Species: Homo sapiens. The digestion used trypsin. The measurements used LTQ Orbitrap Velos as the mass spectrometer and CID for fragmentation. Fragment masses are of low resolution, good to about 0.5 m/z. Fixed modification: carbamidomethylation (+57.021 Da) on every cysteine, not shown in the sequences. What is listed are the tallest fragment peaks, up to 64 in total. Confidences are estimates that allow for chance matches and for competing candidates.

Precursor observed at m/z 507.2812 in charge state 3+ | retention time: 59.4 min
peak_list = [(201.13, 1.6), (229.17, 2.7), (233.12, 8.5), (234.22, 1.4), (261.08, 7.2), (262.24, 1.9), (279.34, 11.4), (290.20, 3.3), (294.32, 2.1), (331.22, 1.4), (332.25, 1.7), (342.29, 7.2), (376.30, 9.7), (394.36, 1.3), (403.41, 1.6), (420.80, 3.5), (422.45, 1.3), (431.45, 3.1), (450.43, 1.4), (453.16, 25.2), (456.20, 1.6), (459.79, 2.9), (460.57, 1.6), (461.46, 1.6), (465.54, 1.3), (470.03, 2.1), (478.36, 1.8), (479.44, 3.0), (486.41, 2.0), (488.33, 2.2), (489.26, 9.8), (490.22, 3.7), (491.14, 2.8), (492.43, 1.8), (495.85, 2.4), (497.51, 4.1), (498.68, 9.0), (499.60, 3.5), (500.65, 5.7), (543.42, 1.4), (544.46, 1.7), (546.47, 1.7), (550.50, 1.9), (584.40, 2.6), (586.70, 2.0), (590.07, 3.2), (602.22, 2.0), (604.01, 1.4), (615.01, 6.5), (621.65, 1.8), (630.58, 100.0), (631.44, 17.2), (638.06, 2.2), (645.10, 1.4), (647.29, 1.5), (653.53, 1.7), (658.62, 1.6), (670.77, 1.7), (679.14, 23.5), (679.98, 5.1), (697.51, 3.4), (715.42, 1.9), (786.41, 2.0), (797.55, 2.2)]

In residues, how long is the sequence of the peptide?
13 residues.

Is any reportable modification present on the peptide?
The answer is no.

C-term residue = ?
Lysine (K).

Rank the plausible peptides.
YPPEDIFNLVGKK
Reliability: 99%
Lower-ranked matches: nothing close

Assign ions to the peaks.
459.79 y8(2+), 630.58 y11(2+), 679.14 y12(2+), 453.16 y12(3+), 261.08 b2, 602.22 b5, 233.12 a2

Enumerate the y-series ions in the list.
y8, y11 and y12.

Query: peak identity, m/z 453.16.
At m/z 453.16: y12(3+), corresponding to the last 12 residues (PPEDIFNLVGKK), charge 3+.